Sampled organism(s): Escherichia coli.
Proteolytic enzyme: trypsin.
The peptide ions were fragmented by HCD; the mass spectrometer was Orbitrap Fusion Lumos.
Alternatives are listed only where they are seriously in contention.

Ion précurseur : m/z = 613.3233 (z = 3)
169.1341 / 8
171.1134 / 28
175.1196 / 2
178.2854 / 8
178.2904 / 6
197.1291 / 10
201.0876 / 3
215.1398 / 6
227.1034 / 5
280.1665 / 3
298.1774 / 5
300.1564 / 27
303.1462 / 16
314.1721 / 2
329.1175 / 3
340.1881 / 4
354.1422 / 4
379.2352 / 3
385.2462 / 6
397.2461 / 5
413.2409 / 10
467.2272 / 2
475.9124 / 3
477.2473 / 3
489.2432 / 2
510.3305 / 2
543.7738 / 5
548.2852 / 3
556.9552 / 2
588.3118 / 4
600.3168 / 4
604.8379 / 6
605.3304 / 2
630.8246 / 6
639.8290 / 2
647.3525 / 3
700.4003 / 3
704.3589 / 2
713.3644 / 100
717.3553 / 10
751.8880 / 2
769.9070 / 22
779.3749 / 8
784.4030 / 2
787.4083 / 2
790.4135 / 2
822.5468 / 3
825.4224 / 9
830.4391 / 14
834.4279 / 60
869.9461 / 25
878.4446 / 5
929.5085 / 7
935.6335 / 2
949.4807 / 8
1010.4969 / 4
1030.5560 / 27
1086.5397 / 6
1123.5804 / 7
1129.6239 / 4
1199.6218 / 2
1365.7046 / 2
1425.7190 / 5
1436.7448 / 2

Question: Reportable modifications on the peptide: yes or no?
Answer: The answer is no.

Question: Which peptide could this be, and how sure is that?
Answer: VAEIPELHAVSEFIHF
Conf.: high

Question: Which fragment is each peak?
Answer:
| m/z | ion |
|---|---|
| 713.36 | y12^2+ |
| 834.43 | y14^2+ |
| 171.11 | b2 |
| 300.16 | b3 |
| 869.95 | y15^2+ |
| 769.91 | y13^2+ |
| 303.15 | y2 |
| 413.24 | b4 |
| 825.42 | y14-H2O^2+ |
| 779.37 | y6 |
| 949.48 | y8 |
| 1086.54 | y9 |
| 385.25 | a4 |
| 227.10 | internal-PE |
| 1425.72 | y12 |
| 878.44 | y7 |
| 543.77 | y9^2+ |
| 600.32 | y10^2+ |
| 340.19 | internal-EIP |
| 201.09 | internal-AE |
| 647.35 | internal-PELHAV |
| 548.29 | internal-PELHA |
| 477.25 | internal-PELH |
| 704.36 | y12-H2O^2+ |
| 314.17 | internal-AEI |
| 1199.62 | y10 |

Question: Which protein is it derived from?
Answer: Adenylosuccinate lyase (purB, P0AB89), residues 104 to 119.

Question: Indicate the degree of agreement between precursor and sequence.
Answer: With a calculated m/z of 613.3210, the error comes to +3.8 ppm.

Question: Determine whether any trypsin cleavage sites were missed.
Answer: None present.

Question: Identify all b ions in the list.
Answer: b2, b3 and b4.